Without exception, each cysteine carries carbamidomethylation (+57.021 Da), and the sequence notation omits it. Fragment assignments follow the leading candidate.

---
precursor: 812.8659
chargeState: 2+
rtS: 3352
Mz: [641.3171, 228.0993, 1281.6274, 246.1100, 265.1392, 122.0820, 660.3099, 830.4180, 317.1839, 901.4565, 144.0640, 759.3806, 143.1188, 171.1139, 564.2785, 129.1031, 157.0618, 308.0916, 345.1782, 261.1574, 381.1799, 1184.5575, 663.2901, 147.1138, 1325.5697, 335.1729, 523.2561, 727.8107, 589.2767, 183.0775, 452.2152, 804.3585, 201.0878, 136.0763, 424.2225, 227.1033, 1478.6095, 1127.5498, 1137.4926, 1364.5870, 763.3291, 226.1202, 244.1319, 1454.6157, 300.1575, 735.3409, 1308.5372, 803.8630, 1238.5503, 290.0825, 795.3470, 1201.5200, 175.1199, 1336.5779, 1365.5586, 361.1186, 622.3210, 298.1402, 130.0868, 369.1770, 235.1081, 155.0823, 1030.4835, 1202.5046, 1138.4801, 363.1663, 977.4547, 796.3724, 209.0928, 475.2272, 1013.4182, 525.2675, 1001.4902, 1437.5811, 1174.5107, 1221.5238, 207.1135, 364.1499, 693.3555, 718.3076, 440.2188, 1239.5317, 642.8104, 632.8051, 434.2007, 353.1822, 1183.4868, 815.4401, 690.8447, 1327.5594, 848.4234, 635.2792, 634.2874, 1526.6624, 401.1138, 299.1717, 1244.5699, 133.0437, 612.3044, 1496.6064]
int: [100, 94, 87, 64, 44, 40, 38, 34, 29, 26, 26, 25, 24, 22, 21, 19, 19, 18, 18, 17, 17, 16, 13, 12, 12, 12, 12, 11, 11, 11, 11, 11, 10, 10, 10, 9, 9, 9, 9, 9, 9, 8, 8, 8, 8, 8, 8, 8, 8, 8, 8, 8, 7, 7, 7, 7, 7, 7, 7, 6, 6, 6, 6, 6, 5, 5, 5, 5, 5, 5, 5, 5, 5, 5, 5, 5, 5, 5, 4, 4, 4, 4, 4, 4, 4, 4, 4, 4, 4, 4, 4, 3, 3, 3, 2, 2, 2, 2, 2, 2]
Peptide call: no confident match

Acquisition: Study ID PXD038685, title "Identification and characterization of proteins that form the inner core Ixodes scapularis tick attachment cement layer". Organisms in this study: Ixodes scapularis and Oryctolagus cuniculus. The study identifies proteins forming the inner core layer of Ixodes scapularis attachment cement, aiming to find targets whose disruption would prevent tick feeding. Cement was isolated by laser-capture microdissection from cryosections of rabbit skin biopsies at sites where adult female ticks had been attached for 6 h or 24 h, and proteins were identified by LC-MS/MS, with unfed tick mouthparts used for comparison. Recorded for this sample: extract: urea protein extract, trypsin digest. Cleavage enzyme: trypsin. Mass spectrometer used: Q Exactive HF.